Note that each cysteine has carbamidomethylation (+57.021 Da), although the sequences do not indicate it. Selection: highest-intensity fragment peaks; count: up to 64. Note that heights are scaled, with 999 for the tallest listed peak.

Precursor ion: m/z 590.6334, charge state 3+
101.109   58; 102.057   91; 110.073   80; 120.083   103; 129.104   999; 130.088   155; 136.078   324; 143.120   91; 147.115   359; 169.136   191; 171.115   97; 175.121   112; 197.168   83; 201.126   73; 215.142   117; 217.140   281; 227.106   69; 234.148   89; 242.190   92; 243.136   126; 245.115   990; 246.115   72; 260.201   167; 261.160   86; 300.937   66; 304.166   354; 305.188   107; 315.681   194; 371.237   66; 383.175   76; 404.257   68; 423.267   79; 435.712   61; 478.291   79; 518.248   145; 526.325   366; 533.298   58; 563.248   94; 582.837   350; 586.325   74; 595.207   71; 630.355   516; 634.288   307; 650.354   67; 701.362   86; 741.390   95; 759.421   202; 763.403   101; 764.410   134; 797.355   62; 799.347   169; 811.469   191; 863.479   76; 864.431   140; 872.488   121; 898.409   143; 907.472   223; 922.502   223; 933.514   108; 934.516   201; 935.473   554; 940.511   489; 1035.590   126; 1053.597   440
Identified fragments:
| m/z | ion |
|---|---|
| 147.12 | y_1+ +K |
| 305.19 | y_3+ +TG |
| 404.26 | y_4+ +V |
| 533.30 | y_5+ +E |
| 630.36 | y_6+ +P |
| 315.68 | y_6++ |
| 872.49 | y_8+ +LE |
| 799.35 | b_7+ |
| 898.41 | b_8+ +V |
| 129.10 | y_1-H2O+ |
| 130.09 | y_1-NH3+ |
| 741.39 | y_7-H2O+ |
| 101.11 | Imm-K |
| 102.06 | Imm-E |
| 136.08 | Imm-Y |
Match: M(+15.99)TYKGDSVLEPEVTGK, probability 90%
Modified residues: oxidation on M1; Molecular formula: C76H124N18O28S; Calculated monoisotopic mass: 1768.8553 Da; Bond coverage: 7 of 15; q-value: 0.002; Protein match: DNA-binding response regulator (liaR, A0A1D2LZD5); Location: 117-132
Probably co-isolated: KLESSTLYLK [z=2] - b_2+ 242.19, y_2+ 260.20, b_3+ 371.24, y_3+ 423.27, y_7+ 811.47, b_8+ 922.50, y_8+ 940.51, b_9+ 1035.59, y_9+ 1053.60

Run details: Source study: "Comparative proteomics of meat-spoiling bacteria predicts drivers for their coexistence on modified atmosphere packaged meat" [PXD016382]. Recorded for this sample: material: bacterial cells; medium: meat simulation medium; time: exponential growth phase. Cleavage enzyme: trypsin. Tandem mass spectra were obtained on Q Exactive HF-X by means of HCD fragmentation.